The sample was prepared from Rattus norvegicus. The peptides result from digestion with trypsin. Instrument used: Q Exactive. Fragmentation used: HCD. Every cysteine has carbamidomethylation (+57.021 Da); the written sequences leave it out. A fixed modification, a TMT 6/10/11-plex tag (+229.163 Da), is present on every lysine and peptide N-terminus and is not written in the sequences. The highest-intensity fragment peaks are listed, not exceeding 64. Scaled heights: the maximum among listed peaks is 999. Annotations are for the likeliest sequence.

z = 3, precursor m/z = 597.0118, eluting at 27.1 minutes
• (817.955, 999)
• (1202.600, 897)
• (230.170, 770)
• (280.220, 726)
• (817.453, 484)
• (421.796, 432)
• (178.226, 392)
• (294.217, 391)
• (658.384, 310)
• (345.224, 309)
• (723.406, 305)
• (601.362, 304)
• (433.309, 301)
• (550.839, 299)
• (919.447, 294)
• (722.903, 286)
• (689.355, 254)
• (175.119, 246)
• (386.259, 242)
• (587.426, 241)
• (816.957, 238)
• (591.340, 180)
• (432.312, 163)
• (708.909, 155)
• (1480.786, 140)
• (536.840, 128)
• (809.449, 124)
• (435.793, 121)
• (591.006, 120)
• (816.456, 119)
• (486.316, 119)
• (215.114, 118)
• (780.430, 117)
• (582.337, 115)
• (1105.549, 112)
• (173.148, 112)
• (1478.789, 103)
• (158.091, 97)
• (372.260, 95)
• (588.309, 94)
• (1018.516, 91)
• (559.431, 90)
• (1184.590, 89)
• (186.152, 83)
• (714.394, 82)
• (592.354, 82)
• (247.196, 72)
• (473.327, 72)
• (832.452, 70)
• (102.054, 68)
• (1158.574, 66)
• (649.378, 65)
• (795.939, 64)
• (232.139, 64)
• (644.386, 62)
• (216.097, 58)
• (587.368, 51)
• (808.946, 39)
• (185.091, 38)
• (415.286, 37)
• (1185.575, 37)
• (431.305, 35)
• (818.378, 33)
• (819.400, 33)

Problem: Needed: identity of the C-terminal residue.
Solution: Arginine, R.

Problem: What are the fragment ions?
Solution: 175.12 = y1, 232.14 = y2, 345.22 = y3, 588.31 = y5, 689.36 = y6, 919.45 = y8, 1018.52 = y9, 1105.55 = y10, 1202.60 = y11, 587.43 = b1, 294.22 = b1^2, 386.26 = b3^2, 435.79 = b4^2, 486.32 = b5^2, 550.84 = b6^2, 601.36 = b7^2, 658.38 = b8^2, 722.90 = b9^2, 158.09 = y1-NH3, 215.11 = y2-NH3, 1184.59 = y11-H2O, 1185.58 = y11-NH3, 592.35 = b7-H2O^2, 649.38 = b8-H2O^2, 714.39 = b9-NH3^2, 559.43 = a1, 591.01 = precursor-H2O^3, 591.34 = precursor-NH3^3, 185.09 = int PS, 216.10 = int TN, 102.05 = immonium E, 230.17 = cleaved tag, 723.41 = b9^2 13C

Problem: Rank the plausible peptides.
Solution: KPSVTETNELGR
Conf.: 99%